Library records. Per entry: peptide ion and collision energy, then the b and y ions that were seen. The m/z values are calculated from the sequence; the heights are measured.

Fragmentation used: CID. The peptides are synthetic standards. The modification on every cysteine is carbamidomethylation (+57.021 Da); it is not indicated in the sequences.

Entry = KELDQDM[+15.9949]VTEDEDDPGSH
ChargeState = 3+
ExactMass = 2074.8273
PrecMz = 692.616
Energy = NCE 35
243.109 = 2% = y2
258.145 = 2% = b2
300.130 = 3% = y3
371.229 = 10% = b3
397.183 = 82% = y4
436.157 = 6% = y8++
438.692 = 9% = b7++
486.256 = 9% = b4
488.226 = 11% = b8++
500.678 = 6% = y9++
512.210 = 21% = y5
538.750 = 26% = b9++
551.202 = 31% = y10++
600.736 = 5% = y11++
603.271 = 18% = b10++
614.314 = 11% = b5
627.237 = 60% = y6
660.785 = 39% = b11++
674.254 = 11% = y12++
725.306 = 51% = b12++
729.341 = 8% = b6
731.767 = 7% = y13++
756.279 = 32% = y7
782.820 = 36% = b13++
795.797 = 5% = y14++
840.333 = 100% = b14++
853.310 = 20% = y15++
871.306 = 77% = y8
876.377 = 20% = b7
888.859 = 1% = b15++
909.852 = 4% = y16++
917.370 = 2% = b16++
960.886 = 4% = b17++
974.373 = 1% = y17++
975.445 = 44% = b8
1000.349 = 34% = y9
1076.493 = 18% = b9
1101.397 = 27% = y10
1200.465 = 3% = y11
1205.535 = 11% = b10
1320.562 = 2% = b11

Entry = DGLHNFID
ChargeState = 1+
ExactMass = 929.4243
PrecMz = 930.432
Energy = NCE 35
423.199 = 7% = b4
537.242 = 11% = b5
645.299 = 13% = y5
684.310 = 50% = b6
758.383 = 2% = y6
797.394 = 100% = b7
815.405 = 25% = y7

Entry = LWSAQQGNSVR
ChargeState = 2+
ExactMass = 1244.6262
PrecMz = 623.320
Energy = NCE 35
274.187 = 4% = y2
300.171 = 31% = b2
361.219 = 9% = y3
387.203 = 7% = b3
394.704 = 2% = y7++
458.240 = 3% = b4
473.739 = 6% = y9++
475.262 = 6% = y4
532.284 = 31% = y5
566.778 = 12% = y10++
586.298 = 9% = b5
660.342 = 28% = y6
714.357 = 10% = b6
771.378 = 5% = b7
788.401 = 24% = y7
859.438 = 19% = y8
885.421 = 3% = b8
946.470 = 100% = y9
972.453 = 2% = b9
1071.522 = 5% = b10

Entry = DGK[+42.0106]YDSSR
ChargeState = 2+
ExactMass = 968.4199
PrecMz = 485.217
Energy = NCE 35
173.056 = 1% = b2
175.119 = 3% = y1
262.151 = 7% = y2
343.161 = 30% = b3
349.183 = 18% = y3
354.645 = 2% = b6++
398.161 = 2% = b7++
399.193 = 17% = y6++
427.704 = 7% = y7++
464.210 = 61% = y4
506.225 = 9% = b4
621.251 = 6% = b5
627.273 = 100% = y5
708.284 = 1% = b6
795.316 = 1% = b7
797.379 = 2% = y6
854.400 = 3% = y7

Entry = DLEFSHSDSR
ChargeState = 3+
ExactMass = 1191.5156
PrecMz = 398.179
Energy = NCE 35
229.118 = 15% = b2
262.151 = 5% = y2
301.138 = 1% = y5++
344.654 = 5% = y6++
358.161 = 3% = b3
418.188 = 23% = y7++
482.710 = 100% = y8++

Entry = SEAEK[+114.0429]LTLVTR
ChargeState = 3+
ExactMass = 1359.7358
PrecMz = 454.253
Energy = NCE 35
175.119 = 2% = y1
188.121 = 1% = y3++
217.082 = 28% = b2
244.663 = 8% = y4++
276.167 = 16% = y2
288.119 = 5% = b3
295.187 = 13% = y5++
330.153 = 2% = b5++
351.729 = 3% = y6++
375.235 = 68% = y3
386.695 = 11% = b6++
417.162 = 12% = b4
437.219 = 30% = b7++
472.798 = 4% = y7++
488.319 = 48% = y4
493.761 = 21% = b8++
537.319 = 4% = y8++
543.295 = 5% = b9++
572.838 = 100% = y9++
589.367 = 29% = y5
593.819 = 3% = b10++
659.299 = 4% = b5
702.451 = 2% = y6
772.384 = 10% = b6
873.431 = 5% = b7
986.515 = 1% = b8